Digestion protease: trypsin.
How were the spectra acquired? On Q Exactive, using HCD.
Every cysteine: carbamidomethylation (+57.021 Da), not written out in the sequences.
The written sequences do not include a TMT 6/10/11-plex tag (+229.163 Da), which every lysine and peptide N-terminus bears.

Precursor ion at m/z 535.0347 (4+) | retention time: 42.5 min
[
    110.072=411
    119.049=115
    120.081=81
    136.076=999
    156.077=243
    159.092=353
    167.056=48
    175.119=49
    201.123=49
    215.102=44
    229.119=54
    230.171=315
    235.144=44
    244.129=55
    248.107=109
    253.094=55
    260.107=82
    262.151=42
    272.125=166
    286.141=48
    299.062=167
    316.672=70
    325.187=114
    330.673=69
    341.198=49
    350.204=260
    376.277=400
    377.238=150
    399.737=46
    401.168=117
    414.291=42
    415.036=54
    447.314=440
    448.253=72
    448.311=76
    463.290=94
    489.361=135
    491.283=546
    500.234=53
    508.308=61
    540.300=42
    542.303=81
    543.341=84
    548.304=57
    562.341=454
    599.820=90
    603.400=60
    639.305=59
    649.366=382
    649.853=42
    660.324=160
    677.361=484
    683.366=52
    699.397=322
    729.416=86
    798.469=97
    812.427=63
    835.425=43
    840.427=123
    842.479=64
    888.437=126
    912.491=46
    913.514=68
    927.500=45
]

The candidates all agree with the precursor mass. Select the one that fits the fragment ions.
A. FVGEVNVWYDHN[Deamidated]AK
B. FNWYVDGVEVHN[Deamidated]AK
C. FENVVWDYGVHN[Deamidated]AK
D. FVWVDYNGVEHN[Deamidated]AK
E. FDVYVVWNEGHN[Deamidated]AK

Final answer: B, FNWYVDGVEVHN[Deamidated]AK. Ion types: b and y; matched: 6 for A, 13 for B, 9 for C, 7 for D and 6 for E.

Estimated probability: 99%
Marked peaks: y1 (376.28), y2 (447.31), y3 (562.34), y4 (699.40), y4(2+) (350.20), y5 (798.47), y5(2+) (399.74), y8(2+) (542.30), y9(2+) (599.82), b1 (377.24), b2 (491.28), b3 (677.36), b4 (840.43), a2 (463.29), a3 (649.37), a4 (812.43), int VE-CO (201.12), int VD (215.10), int VE (229.12), int HN[Deamidated] (253.09), int VDG (272.13), int GVE (286.14), int DGVE (401.17), immonium H (110.07), immonium F (120.08), immonium Y (136.08), immonium W (159.09), intact tag (230.17)